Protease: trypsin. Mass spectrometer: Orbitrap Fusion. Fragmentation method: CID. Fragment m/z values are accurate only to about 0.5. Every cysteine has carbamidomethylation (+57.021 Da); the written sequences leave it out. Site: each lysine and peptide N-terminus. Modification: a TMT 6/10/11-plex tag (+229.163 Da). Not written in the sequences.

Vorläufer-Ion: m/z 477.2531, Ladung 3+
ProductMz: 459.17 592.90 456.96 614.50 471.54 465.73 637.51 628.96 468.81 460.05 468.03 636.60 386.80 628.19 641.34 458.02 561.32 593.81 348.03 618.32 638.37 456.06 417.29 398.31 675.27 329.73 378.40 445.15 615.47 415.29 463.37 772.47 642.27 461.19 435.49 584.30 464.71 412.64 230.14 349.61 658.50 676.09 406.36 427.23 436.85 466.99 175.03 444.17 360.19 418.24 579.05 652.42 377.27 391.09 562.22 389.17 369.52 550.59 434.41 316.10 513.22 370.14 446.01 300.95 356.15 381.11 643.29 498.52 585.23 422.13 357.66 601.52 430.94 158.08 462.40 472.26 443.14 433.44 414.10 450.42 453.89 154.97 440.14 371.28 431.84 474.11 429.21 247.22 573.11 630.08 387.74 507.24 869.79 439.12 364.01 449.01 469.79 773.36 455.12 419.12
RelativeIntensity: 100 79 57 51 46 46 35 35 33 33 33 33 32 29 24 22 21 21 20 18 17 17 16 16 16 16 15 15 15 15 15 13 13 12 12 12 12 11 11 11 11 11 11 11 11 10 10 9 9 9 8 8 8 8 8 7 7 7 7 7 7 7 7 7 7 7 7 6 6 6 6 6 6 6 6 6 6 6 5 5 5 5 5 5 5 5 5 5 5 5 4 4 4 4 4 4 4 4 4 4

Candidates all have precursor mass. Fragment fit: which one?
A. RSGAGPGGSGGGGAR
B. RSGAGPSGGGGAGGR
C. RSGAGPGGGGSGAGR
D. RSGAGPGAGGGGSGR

A, RSGAGPGGSGGGGAR.

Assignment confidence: firm, 99%
Fragment annotation: 175.03 y1+; 360.19 y4+; 417.29 y5+; 561.32 y7+; 618.32 y8+; 675.27 y9+; 772.47 y10+; 386.80 y10++; 415.29 y11++; 601.52 b4+; 658.50 b5+; 435.49 b8++; 592.90 b13++; 641.34 b5-NH3+; 378.40 b6++ or y10-NH3++; 471.54 precursor-H2O+++; 562.22 y7+ isotope; 642.27 b5-NH3+ isotope; 773.36 y10+ isotope